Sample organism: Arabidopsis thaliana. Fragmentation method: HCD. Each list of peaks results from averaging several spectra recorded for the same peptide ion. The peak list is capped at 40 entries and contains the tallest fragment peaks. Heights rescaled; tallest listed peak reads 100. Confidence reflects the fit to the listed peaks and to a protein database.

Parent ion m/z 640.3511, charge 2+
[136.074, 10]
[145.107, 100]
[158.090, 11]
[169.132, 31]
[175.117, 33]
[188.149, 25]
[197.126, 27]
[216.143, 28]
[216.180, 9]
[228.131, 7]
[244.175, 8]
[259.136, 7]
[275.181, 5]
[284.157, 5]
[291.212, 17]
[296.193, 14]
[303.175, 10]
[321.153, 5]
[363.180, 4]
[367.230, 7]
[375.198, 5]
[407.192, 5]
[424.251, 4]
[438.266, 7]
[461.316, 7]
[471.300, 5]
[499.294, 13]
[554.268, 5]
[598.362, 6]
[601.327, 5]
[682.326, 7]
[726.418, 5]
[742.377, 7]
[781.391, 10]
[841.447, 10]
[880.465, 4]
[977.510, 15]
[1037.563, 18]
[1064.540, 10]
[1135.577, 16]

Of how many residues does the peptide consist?
The peptide is 10 residues long.

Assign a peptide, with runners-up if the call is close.
[iTRAQ4plex]-ASPVVQFMTR 99%

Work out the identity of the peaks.
cleaved tag 145.107, y1 175.117, b1 216.143, a1 188.149, y8 977.510, PVV internal 296.193, b4 499.294, y1-NH3 158.090, y6 781.391, y9 1064.540, b2 303.175, y2-NH3 259.136, y5 682.326, b5 598.362, a2 275.181, y4 554.268, b6 726.418, a4 471.300, SPV internal 284.157, VQF internal 375.198, y7 880.465, PVVQ internal 424.251

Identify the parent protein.
Protein TIC 56, chloroplastic (TIC56, Q7Y1W1), residues 123 to 132.

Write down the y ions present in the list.
y1, y4, y5, y6, y7, y8 and y9.